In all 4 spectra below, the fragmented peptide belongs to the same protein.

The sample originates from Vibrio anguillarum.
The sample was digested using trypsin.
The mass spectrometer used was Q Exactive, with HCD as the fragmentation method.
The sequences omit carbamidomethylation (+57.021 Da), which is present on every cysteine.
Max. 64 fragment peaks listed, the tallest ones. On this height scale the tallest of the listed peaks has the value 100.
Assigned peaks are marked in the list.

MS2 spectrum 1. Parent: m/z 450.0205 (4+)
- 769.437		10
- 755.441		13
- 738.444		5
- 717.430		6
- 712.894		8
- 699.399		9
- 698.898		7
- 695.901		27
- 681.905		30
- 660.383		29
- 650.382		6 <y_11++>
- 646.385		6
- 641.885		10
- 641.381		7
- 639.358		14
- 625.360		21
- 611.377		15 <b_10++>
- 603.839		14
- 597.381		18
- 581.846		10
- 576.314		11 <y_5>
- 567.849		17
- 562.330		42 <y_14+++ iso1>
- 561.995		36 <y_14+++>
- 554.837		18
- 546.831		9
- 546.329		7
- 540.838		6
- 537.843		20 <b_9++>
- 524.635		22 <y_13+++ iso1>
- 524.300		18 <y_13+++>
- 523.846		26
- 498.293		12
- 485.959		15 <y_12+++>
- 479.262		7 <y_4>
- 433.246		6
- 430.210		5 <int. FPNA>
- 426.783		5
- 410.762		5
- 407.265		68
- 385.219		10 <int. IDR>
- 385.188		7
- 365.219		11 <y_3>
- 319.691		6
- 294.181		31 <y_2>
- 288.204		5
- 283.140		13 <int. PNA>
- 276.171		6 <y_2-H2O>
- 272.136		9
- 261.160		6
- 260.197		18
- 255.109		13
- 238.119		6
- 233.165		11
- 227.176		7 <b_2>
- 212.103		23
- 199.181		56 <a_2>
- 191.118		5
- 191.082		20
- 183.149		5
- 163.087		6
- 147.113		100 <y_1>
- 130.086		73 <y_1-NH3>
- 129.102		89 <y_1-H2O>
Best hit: LIDRPIRPLFPNAFK
Estimated confidence: 99%

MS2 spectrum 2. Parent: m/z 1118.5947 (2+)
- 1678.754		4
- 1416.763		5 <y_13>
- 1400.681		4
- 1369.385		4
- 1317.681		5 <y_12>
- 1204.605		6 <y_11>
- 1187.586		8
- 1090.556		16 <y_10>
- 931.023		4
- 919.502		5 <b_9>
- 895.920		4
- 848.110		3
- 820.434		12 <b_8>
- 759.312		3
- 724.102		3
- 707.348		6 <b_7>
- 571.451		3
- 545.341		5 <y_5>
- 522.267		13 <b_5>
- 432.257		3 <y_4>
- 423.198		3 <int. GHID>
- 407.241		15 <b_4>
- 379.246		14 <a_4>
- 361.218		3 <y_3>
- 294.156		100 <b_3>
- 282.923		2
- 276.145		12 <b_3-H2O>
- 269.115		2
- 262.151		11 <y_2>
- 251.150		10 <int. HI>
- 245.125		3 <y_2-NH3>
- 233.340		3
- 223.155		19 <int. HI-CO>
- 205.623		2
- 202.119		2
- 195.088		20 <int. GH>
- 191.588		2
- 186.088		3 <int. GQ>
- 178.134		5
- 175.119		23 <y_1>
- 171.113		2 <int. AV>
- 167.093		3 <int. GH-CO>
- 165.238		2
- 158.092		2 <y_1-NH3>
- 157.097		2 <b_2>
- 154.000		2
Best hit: VGHIDGQLVLNPSMTELAVSR
Estimated confidence: 99%

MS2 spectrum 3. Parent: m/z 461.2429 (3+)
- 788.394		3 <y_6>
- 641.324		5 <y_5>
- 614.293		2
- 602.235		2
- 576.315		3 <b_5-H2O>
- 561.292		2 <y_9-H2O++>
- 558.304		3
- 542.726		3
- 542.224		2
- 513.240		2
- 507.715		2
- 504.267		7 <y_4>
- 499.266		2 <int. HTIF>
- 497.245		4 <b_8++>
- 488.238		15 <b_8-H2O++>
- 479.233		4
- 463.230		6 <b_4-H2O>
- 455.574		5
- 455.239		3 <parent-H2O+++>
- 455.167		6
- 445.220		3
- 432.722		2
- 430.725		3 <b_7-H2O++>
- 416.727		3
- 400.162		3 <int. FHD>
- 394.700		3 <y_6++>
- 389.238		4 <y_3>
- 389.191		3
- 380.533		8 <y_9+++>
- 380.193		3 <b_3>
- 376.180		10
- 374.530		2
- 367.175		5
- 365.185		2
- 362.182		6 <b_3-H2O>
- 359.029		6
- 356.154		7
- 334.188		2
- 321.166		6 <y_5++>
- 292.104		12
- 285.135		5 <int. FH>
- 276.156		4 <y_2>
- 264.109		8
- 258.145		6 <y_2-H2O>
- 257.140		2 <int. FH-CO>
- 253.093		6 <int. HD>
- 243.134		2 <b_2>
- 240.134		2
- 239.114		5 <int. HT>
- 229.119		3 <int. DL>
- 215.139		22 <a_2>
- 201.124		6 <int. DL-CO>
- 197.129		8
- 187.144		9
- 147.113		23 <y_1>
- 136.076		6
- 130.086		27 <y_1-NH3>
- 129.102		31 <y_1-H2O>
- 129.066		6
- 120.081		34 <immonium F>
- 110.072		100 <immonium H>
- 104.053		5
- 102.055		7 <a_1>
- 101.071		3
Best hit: EIHTIFHDLEK
Estimated confidence: 99%

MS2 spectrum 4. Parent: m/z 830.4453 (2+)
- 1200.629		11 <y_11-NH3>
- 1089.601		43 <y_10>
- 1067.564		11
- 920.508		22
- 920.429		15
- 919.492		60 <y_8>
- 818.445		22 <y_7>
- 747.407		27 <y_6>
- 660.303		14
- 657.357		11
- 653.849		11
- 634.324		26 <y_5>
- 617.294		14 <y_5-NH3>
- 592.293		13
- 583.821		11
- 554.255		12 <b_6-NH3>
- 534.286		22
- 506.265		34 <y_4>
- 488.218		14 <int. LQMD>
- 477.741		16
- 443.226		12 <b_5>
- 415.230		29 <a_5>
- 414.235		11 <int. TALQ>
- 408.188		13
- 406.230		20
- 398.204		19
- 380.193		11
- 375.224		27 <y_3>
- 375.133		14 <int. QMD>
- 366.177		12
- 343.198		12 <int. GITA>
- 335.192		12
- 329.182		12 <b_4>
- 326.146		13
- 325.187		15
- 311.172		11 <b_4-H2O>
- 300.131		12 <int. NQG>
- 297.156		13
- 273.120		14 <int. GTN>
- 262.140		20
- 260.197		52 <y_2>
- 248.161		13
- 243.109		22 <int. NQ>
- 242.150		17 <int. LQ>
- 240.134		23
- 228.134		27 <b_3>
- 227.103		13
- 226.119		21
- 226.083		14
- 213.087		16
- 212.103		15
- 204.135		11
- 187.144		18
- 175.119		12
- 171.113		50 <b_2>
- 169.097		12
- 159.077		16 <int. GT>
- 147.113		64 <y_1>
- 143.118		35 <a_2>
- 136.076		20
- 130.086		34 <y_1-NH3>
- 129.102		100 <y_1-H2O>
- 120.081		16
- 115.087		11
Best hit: VAGTNQGITALQMDIK
Estimated confidence: 99%

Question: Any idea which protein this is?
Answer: Polyribonucleotide nucleotidyltransferase (pnp, A0ABR9Z6Z0).

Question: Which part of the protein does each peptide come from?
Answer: LIDRPIRPLFPNAFK (95-109), VGHIDGQLVLNPSMTELAVSR (155-175), EIHTIFHDLEK (293-303), VAGTNQGITALQMDIK (496-511).

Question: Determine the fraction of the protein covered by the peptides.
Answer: In residues: 63 of 708, or 9%.